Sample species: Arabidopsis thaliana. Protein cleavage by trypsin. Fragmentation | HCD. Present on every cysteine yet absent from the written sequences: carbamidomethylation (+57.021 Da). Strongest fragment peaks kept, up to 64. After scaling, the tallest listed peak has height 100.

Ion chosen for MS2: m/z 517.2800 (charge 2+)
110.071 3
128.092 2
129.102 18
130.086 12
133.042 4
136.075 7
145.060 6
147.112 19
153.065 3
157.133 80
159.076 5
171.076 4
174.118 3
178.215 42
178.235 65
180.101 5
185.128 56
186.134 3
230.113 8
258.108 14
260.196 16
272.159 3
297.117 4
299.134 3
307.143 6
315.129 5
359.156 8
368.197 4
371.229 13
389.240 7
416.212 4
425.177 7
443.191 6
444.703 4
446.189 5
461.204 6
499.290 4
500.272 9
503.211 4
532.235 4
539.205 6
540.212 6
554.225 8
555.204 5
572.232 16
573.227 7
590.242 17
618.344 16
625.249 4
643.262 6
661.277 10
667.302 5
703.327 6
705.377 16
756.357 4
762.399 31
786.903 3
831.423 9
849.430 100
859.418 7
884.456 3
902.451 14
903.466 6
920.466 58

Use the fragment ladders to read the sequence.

The precursor ion at m/z 517.2800 carries charge 2+, so its neutral mass is 1032.545 Da.

Reading from the C-terminal end, the y series starts at water plus a proton (19.018):
y1 147.112: +128.094 = K
y2 260.196: +113.084 = L/I
y3 389.240: +129.044 = E
y5 618.344: +229.104 = possibly Q + T (order not shown)
y6 705.377: +87.033 = S
y7 762.399: +57.022 = G
y8 849.430: +87.031 = S
y9 920.466: +71.036 = A
Interval from the last y ion to the full peptide (MH+): 113.09 = L/I

The b-ion series, read from the N-terminus, with a start of 1.007 (one proton):
b2 185.128: +184.121 = possibly A + L/I (order not shown)
b3 272.159: +87.031 = S
b5 416.212: +144.053 = possibly G + S (order not shown)

Sequence with mass gaps: LASGS[229.104]ELK. Read L as L or I.

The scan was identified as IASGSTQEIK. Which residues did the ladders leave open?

- TQ: calculated 229.106, observed 229.104
Its calculated mass is 1032.545 Da, and the precursor gives 1032.545.

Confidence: 99%
Fragment assignments:
| m/z | ion |
|---|---|
| 849.430 | y8 |
| 157.133 | a2 |
| 920.466 | y9 |
| 185.128 | b2 |
| 762.399 | y7 |
| 147.112 | y1 |
| 129.102 | y1-H2O |
| 618.344 | y5 |
| 705.377 | y6 |
| 260.196 | y2 |
| 902.451 | y9-H2O |
| 258.108 | int QE |
| 371.229 | y3-H2O |
| 130.086 | y1-NH3 |
| 831.423 | y8-H2O |
| 500.272 | y4-NH3 |
| 230.113 | int TQ |
| 359.156 | int TQE |
| 389.240 | y3 |
| 145.060 | int SG |
| 446.189 | int STQE |
| 159.076 | int AS |
| 756.357 | b8-H2O |
| 499.290 | y4-H2O |
| 416.212 | b5 |
| 272.159 | b3 |